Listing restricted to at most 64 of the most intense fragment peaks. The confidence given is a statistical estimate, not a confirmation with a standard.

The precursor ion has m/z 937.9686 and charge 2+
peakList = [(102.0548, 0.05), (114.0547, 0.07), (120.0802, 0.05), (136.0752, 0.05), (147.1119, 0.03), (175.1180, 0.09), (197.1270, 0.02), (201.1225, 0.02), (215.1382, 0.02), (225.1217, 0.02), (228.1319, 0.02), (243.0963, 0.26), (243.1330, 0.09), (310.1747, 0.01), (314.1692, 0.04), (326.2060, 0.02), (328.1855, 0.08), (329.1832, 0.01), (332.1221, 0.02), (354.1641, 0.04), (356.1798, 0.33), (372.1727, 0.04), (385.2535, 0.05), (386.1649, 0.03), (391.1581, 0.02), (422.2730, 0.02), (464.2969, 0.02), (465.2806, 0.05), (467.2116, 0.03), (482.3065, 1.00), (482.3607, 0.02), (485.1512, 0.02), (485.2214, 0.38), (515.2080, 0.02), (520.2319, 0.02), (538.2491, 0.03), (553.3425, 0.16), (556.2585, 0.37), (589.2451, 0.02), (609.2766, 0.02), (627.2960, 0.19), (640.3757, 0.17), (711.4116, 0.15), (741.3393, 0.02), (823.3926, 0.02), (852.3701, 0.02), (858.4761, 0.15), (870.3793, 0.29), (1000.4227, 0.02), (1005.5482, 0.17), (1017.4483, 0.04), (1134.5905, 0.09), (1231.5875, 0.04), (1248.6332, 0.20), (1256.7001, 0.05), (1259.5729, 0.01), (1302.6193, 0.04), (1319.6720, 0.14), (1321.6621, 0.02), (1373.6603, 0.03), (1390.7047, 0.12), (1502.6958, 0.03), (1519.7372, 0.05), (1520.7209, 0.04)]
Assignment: (+42.01)-AELEAANEFFASAPPLR 0.99
Modifications: acetylation on the N-terminus | Monoisotopic mass: 1873.9210 Da | Precursor error: +0.9 ppm | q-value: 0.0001 | Precursor neutral mass: 1873.923 Da | Stretches of unproven order: P15-L16
Peak annotations: 482.3065 y4, 485.2214 b4, 556.2585 b5, 356.1798 b3, 870.3793 b8, 243.0963 b2, 1248.6332 y11, 627.2960 b6, 1005.5482 y9, 640.3757 y6, 553.3425 y5, 858.4761 y8, 711.4116 y7, 1319.6720 y12, 1390.7047 y13, 243.1330 internal-EL, 175.1180 y1, 1134.5905 y10, 328.1855 a3, 114.0547 b1, 1519.7372 y14, 102.0548 Imm-E, 465.2806 y4-NH3, 120.0802 Imm-F, 385.2535 y3, 372.1727 internal-ELE, 1017.4483 b9, 314.1692 internal-LEA, 354.1641 internal-ELE-H2O, 467.2116 b4-H2O, 386.1649 internal-EAAN, 538.2491 b5-H2O, 741.3393 b7, 215.1382 internal-EL-CO, 391.1581 internal-NEF, 852.3701 b8-H2O, 464.2969 y4-H2O, 225.1217 internal-EL-H2O, 1000.4227 b9-NH3

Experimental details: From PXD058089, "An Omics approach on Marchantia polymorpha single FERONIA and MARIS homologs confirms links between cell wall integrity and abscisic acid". The sample is from Marchantia polymorpha. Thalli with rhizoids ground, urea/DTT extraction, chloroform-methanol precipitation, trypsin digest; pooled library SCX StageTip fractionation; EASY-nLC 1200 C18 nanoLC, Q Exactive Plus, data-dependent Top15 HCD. Conditions of this sample: run type: fraction series; material: thallus with rhizoids; pooled conditions: Tak-1, Tak-2, Mpfer-1, Mpmri-1; extract: strong cation exchange fractionation; fraction: SCX fraction 5. The digestion used trypsin. The instrument was Q Exactive Plus, and the fragmentation method was HCD.